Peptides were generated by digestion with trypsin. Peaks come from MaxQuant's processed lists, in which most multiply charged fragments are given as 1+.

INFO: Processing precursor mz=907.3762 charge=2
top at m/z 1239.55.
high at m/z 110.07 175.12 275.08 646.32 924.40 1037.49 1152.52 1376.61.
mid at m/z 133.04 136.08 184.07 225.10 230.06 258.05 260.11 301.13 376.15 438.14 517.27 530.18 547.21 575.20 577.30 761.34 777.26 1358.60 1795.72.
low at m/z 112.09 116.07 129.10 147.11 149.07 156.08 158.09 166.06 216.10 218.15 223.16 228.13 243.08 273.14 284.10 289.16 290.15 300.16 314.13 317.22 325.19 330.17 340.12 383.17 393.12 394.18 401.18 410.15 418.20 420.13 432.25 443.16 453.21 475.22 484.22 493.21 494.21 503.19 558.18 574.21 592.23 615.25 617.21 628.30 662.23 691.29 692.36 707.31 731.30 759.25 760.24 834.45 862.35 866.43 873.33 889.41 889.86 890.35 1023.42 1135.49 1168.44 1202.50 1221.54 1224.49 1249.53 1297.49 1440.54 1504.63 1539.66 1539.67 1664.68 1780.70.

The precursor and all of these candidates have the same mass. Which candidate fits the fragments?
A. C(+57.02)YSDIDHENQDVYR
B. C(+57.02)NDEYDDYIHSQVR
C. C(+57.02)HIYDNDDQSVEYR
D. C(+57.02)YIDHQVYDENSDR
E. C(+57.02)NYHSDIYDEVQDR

The answer is C(+57.02)NYHSDIYDEVQDR, option E. b and y ion matches: 1 for A, 3 for B, 1 for C, 2 for D and 20 for E.

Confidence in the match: 99%
Peak annotations: H immonium (110.07); R-NH3 immonium (112.09); a1 (133.04); Y immonium (136.08); y1-NH3 (158.09); y1 (175.12); internal HS (225.10); internal VQ (228.13); b2-NH3 (258.05); b2 (275.08); y2 (290.15); internal YH (301.13); internal HSD (340.12); y3-NH3 (401.18); a3 (410.15); y3 (418.20); b3-H2O (420.13); b3 (438.14); internal HSDI (453.21); internal YHSD (503.19); y4 (517.27); a4 (547.21); b4-NH3 (558.18); b4 (575.20); y5-H2O (628.30); y5 (646.32); b5 (662.23); b6-H2O (759.25); b6-NH3 (760.24); y6 (761.34); b6 (777.26); a7 (862.35); b7 (890.35); y7 (924.40); y8 (1037.49); y9-NH3 (1135.49); y9 (1152.52); b9 (1168.44); y10-H2O (1221.54); y10 (1239.55); b10 (1297.49); y11-H2O (1358.60); y11 (1376.61); y12 (1539.67)